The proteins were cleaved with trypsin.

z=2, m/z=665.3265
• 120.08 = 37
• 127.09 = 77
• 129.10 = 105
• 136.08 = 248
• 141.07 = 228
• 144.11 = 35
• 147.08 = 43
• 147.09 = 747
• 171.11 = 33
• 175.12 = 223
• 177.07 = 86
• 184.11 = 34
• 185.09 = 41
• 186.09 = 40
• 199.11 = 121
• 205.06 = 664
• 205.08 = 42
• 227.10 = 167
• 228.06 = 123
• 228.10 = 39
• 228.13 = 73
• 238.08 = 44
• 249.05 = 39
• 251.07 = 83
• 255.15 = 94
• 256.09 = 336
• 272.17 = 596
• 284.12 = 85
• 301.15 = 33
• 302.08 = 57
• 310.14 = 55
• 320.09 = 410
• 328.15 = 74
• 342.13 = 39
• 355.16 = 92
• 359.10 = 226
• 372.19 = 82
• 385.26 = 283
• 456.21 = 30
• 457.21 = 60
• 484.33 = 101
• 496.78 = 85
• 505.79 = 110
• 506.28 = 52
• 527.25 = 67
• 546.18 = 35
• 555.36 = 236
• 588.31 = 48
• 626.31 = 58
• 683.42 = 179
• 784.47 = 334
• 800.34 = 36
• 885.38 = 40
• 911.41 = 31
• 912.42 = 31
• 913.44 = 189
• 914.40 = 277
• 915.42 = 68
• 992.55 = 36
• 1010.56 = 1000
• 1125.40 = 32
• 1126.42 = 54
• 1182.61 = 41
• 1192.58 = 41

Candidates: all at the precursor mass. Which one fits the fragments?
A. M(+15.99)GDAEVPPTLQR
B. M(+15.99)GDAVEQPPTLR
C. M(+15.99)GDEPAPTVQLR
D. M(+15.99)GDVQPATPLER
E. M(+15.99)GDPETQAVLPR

Chosen: E (M(+15.99)GDPETQAVLPR).

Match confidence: 0.99
Identified fragments:
141.07: b2-CH4SO
171.11: internal AV
175.12: y1
177.07: a2
199.11: internal PE-CO
205.06: b2
227.10: internal PE
255.15: y2-NH3
256.09: b3-CH4SO
272.17: y2
301.15: internal TQA
302.08: b3-H2O
310.14: internal PET-H2O
320.09: b3
328.15: internal PET
342.13: internal DPE
385.26: y3
456.21: internal PETQ
484.33: y4
496.78: y9-H2O++
505.79: y9++
527.25: internal PETQA
546.18: b5
555.36: y5
626.31: internal PETQAV
683.42: y6
784.47: y7
992.55: y9-H2O
1010.56: y9
1182.61: y11